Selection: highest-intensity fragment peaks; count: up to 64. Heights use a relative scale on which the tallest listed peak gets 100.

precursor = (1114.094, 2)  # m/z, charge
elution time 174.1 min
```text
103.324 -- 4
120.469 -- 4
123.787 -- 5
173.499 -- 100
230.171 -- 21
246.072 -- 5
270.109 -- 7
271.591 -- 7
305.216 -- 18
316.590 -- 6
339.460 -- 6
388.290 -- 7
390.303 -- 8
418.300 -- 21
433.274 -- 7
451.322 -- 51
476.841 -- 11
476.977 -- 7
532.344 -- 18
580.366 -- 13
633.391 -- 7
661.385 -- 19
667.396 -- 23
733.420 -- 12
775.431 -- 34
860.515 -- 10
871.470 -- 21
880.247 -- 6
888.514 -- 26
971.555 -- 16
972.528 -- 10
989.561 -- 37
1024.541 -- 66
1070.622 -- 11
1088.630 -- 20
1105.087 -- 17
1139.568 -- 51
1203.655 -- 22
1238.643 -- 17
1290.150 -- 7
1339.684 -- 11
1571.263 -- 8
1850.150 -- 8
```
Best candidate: (tmtpro)-LNENLTVN(deam)GGGWSEK(tmtpro)
How sure: 0.99
Chemical formula: C85[13C]14H157N21[15N]4O32; Backbone bonds with an ion: 11 of 14; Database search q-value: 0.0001; Precursor neutral mass: 2226.173 Da; Residues the ladder does not order: G9-W12
Peaks accounted for: {"y(7)": 1024.541, "y(8)": 1139.568, "y(1)": 451.322, "b(6)": 989.561, "b(4)": 775.431, "b(5)": 888.514, "y(3)": 667.396, "b(8)": 1203.655, "b(1)": 418.300, "b(7)": 1088.630, "b(3)": 661.385, "whole tag": 305.216, "b(2)": 532.344, "p-H2O 2+": 1105.087, "y(9)": 1238.643, "b(6)-H2O": 971.555, "y(2)": 580.366, "b(7)-H2O": 1070.622, "y(10)": 1339.684, "b(6)-NH3": 972.528, "a(5)": 860.515, "a(1)": 390.303, "a(3)": 633.391}

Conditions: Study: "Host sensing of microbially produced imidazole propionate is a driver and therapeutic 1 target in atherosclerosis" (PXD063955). This one is from Mus musculus. The digestion used trypsin. Fragmentation was carried out by HCD, with Orbitrap Fusion as the instrument.